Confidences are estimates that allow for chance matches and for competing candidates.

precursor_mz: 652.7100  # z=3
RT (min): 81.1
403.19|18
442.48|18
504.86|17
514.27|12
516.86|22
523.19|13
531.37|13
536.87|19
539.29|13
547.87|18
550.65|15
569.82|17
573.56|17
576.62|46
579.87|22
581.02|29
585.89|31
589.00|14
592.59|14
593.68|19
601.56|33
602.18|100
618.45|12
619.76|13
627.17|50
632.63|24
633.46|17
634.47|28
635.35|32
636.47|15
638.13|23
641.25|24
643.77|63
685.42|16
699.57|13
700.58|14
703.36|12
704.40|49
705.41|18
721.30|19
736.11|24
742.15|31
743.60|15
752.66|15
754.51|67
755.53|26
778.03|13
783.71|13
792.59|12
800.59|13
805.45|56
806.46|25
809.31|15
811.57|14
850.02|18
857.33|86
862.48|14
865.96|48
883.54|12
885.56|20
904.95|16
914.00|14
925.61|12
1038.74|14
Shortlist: {"LLLITDAAINITPDLMTK": "90%"}
Elemental formula: C88H154N20O27S
Calculated monoisotopic mass: 1955.1013 Da
Cleavages seen: 7 of 17
Annotated peaks: 516.86 = y9 2+ | 573.56 = y10 2+ | 576.62 = b11 2+ | 627.17 = b12 2+ | 704.40 = y6 | 705.41 = y6 M+1 | 752.66 = y14 2+ | 805.45 = y7 | 806.46 = y7 M+1 | 811.57 = b8 | 865.96 = y16 2+ | 1038.74 = b10

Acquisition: Sample origin: Acidithiobacillus caldus. The sample: strain: DSM 8584; genome: GCF_000175575.2; setting: axenic continuous culture, 38 °C; medium: Mackintosh basal salt medium with 5 mM potassium tetrathionate, pH 2.0. Cleaved with trypsin. Spectra were acquired by CID fragmentation; the instrument was LTQ Orbitrap Elite. Low-resolution MS/MS; allow 0.5 m/z on fragment masses.